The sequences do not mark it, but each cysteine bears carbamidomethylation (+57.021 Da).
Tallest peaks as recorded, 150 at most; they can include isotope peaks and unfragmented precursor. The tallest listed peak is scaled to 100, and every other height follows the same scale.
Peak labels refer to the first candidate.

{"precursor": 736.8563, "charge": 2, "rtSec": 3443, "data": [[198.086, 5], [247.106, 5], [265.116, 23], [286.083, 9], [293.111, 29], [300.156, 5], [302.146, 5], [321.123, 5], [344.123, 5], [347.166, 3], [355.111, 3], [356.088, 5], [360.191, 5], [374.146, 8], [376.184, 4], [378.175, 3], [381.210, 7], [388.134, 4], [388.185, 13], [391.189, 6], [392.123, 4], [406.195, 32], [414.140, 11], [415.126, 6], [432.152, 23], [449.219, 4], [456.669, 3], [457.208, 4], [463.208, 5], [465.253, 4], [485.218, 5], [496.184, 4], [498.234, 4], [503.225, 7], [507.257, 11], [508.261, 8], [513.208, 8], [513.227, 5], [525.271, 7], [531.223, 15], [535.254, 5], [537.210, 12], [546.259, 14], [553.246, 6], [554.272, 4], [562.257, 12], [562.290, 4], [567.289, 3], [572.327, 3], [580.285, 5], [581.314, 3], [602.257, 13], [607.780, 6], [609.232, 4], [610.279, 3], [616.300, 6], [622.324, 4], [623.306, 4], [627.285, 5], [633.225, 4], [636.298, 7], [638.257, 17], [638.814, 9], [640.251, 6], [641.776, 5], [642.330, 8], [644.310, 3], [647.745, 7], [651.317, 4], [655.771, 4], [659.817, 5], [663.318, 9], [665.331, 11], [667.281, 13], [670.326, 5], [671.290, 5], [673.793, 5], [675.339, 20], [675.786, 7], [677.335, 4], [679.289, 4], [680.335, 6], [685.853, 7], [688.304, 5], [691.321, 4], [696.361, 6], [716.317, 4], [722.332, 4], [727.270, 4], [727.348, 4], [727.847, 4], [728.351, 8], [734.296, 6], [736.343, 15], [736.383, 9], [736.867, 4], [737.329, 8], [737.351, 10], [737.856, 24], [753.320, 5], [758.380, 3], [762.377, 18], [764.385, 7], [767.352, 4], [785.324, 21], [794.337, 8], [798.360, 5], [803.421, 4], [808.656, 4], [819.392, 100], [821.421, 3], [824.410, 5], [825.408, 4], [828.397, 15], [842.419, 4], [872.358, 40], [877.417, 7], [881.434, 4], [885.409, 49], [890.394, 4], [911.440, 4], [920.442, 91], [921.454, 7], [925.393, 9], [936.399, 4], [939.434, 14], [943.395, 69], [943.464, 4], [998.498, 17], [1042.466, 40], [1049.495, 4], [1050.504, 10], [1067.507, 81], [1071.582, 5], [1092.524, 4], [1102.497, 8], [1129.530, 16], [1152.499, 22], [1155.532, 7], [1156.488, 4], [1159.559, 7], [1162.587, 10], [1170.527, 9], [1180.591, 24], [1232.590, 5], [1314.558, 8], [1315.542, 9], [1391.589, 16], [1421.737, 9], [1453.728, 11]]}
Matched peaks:
347.166,y3
562.257,y5
675.339,y6
762.377,y7
819.392,y8
920.442,y9
1067.507,y10
1180.591,y11
293.111,b2
406.195,b3
798.360,b7
911.440,b8
1049.495,y10-H2O
1162.587,y11-H2O
663.318,y12-H2O++
388.185,b3-H2O
535.254,b4-H2O
636.298,b5-H2O
265.116,a2
727.847,p-H2O++
525.271,int YLFT
Proposed sequence: EYLFTGSLNTDGR (99%)
Formula: C64H97N17O23; Monoisotopic mass: 1471.6943 Da; Precursor error: +2.5 ppm; Intensity explained: 32%; Backbone bonds with an ion: 8 of 12; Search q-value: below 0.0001; Neutral mass: 1471.698 Da; Residues the ladder does not order: E1-Y2, N9-T10, D11-R13

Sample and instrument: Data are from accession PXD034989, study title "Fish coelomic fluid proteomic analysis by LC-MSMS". Peptides were produced with trypsin as the protease. Tandem mass spectra were obtained on timsTOF Pro.